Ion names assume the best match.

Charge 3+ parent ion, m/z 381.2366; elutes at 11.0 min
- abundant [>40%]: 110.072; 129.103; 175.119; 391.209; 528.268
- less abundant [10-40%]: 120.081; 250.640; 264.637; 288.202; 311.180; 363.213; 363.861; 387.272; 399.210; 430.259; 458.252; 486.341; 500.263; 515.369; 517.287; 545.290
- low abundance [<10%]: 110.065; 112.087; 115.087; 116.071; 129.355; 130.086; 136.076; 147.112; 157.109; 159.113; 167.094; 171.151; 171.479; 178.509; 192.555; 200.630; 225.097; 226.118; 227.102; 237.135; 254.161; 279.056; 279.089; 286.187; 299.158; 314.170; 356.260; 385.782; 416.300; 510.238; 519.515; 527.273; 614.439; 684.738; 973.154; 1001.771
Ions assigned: 110.072 imm. H | 112.087 imm. R-NH3 | 129.103 y1-H2O | 130.086 y1-NH3 | 136.076 imm. Y | 147.112 y1 | 264.637 b4++ | 286.187 y2-NH3 | 314.170 b5++ | 363.213 a3 | 391.209 b3 | 416.300 y3 | 515.369 y4 | 528.268 b4 | 614.439 y5
Peptide matches:
1. RYAHVVLRK, 0.99
Modifications: none
Theoretical neutral mass: 1140.6880 Da
Precursor error: -0.0 ppm
Matched intensity: 42%
Bonds covered: 5 of 8
Protein: Small ribosomal subunit protein uS13 (RPS18, P62269)
Protein positions: 39-47
Protein's organism: Homo sapiens
Precursor neutral mass: 1140.688 Da
Order taken from the database: R1-A3, L7-R8

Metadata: Sample from Homo sapiens. Proteins were proteolysed with trypsin. How were the spectra acquired? On Q Exactive, using HCD.